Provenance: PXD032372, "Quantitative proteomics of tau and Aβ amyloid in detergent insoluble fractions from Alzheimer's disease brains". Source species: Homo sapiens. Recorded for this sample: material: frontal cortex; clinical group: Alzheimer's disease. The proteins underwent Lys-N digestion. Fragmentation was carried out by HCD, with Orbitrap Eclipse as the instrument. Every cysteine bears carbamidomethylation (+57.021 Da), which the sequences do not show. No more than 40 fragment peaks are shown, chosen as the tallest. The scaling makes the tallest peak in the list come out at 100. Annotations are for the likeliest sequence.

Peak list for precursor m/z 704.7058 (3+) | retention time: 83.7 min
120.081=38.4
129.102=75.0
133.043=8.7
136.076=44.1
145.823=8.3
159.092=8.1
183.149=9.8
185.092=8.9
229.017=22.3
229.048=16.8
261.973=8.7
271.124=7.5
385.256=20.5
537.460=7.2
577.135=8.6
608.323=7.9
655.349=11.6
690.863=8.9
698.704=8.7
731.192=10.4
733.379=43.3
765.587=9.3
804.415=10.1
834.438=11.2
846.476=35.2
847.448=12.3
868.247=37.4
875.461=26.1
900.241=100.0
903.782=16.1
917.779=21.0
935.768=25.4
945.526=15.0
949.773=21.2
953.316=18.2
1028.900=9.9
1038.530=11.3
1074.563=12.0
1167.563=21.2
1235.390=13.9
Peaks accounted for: 120.08 is imm F | 136.08 is imm Y | 385.26 is y3-NH3 | 698.70 is p-H2O^3 | 733.38 is y6 | 804.42 is b7 | 846.48 is y7 | 875.46 is b8 | 945.53 is y8 | 1038.53 is b9 | 1074.56 is y9 | 1167.56 is b10
Best match: KFSQLAEAYEVLSDEVKR, 90%
Intensity explained: 35% | Bonds covered: 6 of 17 | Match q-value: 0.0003 | Protein: DnaJ homolog subfamily A member 3, mitochondrial (DNAJA3, Q96EY1) | Protein's organism: Homo sapiens